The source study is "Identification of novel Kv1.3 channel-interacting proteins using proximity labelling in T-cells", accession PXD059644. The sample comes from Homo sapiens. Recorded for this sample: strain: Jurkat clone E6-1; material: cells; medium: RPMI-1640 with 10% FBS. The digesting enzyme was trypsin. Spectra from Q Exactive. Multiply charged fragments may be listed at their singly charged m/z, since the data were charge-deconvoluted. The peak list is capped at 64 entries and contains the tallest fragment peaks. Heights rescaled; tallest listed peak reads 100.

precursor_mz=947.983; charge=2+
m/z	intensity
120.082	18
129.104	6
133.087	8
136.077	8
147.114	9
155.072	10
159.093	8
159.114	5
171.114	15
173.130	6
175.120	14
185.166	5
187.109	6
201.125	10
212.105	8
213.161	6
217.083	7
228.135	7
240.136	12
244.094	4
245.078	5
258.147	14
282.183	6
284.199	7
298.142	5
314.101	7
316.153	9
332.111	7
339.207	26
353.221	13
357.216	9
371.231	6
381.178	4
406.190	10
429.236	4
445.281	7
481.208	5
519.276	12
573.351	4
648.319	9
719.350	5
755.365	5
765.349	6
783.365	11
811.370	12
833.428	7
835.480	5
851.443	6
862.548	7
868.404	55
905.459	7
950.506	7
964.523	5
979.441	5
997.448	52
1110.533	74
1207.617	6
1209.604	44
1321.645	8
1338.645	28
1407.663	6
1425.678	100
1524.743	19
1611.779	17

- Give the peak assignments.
  m/z 136.077: imm. Y
m/z 159.114: int(SV-28)
m/z 171.114: b_2
m/z 173.130: int(LS-28)
m/z 175.120: y_1
m/z 185.166: int(VI-28)
m/z 187.109: int(SV)
m/z 201.125: int(LS)
m/z 213.161: int(VI)
m/z 217.083: int(SE)
m/z 240.136: int(GLS-18)
m/z 258.147: int(GLS)
m/z 284.199: b_3
m/z 298.142: int(VSE-18)
m/z 316.153: int(VSE)
m/z 353.221: b_4-18
m/z 357.216: int(GLSV)
m/z 371.231: b_4
m/z 406.190: y_3
m/z 429.236: int(SEVI)
m/z 519.276: y_4
m/z 648.319: y_5
m/z 868.404: y_7
m/z 979.441: y_8-18
m/z 997.448: y_8
m/z 1110.533: y_9
m/z 1209.604: y_10
m/z 1338.645: y_11
m/z 1407.663: y_12-18
m/z 1425.678: y_12
m/z 1524.743: y_13
m/z 1611.779: y_14

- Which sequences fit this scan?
  IGLSVSEVIEGYEIAC(cam)R
Estimated confidence: 99%
Other possibilities: n/a

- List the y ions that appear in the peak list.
  y1, y3, y4, y5, y7, y8, y9, y10, y11, y12, y13 and y14.

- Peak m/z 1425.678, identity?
  The ion y_12 gives the peak at m/z 1425.678; it corresponds to the last 12 residues (SEVIEGYEIACR), charge 1+.